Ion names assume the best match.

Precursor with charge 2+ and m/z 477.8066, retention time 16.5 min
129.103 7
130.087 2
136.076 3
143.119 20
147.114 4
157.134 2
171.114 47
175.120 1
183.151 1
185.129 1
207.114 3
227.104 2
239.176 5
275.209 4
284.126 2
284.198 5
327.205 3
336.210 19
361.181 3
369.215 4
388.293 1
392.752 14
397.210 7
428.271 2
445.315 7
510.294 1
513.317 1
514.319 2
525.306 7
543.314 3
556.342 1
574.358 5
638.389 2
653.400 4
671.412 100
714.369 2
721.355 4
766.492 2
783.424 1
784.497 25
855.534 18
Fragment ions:
mz,ion
147.11,y1 +K
275.21,y2 +K
388.29,y3 +L
445.32,y4 +G
574.36,y5 +E
671.41,y6 +P
336.21,y6^2+
784.50,y7 +L
392.75,y7^2+
855.53,y8 +A
428.27,y8^2+
171.11,b2 +VA
284.20,b3 +L
510.29,b5 +PE
129.10,y1-18
130.09,y1-17
556.34,y5-18
653.40,y6-18
327.21,y6-18^2+
766.49,y7-18
143.12,a2
157.13,int(AL-28)
185.13,int(AL)
227.10,int(PE)
284.13,int(PEG)
397.21,int(LPEG)
525.31,int(PEGLK)
Putative peptide: VALPEGLKK (99%)
PTMs: none | Molecular formula: C44H79N11O12 | Precursor error: +8.0 ppm | Share of listed intensity explained: 90% | Cleavages seen: 8 of 8 | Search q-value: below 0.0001 | Neutral mass: 953.599 Da

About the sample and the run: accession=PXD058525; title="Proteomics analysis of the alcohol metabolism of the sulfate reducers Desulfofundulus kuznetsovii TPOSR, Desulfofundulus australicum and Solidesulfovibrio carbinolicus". The sample: material: cells; genotype: wild type; treatment: electron donor: methanol; dose: 20 mM; medium: sulfate basal medium with cobalt and vitamin B12; time: mid-exponential phase. Digested with trypsin. Instrument and fragmentation method: Orbitrap Exploris 480, HCD.